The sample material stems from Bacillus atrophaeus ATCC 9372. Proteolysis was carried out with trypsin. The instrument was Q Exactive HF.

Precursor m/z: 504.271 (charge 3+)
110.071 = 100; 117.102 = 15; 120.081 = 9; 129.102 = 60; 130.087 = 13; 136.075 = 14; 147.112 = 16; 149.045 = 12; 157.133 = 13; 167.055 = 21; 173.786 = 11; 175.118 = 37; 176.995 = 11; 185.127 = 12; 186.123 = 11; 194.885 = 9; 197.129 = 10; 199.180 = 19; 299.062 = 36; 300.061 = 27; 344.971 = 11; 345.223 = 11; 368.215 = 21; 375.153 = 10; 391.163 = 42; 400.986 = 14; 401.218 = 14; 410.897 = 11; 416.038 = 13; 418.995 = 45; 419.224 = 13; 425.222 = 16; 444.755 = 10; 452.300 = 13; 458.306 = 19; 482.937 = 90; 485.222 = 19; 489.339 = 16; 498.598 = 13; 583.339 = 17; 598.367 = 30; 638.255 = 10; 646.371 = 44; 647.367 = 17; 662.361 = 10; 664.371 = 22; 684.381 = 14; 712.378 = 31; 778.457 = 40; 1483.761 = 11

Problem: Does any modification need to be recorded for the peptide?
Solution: The answer is yes: oxidation on M9.

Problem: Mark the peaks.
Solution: y1 at 175.118; y3 at 345.223; y4 at 458.306; y6 at 662.361; b4 at 452.300; b5 at 583.339; b6 at 712.378; b7^2 at 425.222; y6-CH4SO at 598.367; a6 at 684.381; prec-CH4SO^3 at 482.937; prec-NH3^3 at 498.598; imm H at 110.071

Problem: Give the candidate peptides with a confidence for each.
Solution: RPVVMEHGM[Oxidation]IAVR
Certainty: high
Alternative assignments: none found

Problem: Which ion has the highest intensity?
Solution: The peak at m/z 110.071 is the ion imm H, which here means the immonium ion of histidine.

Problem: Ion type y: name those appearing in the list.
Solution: y1, y3, y4 and y6.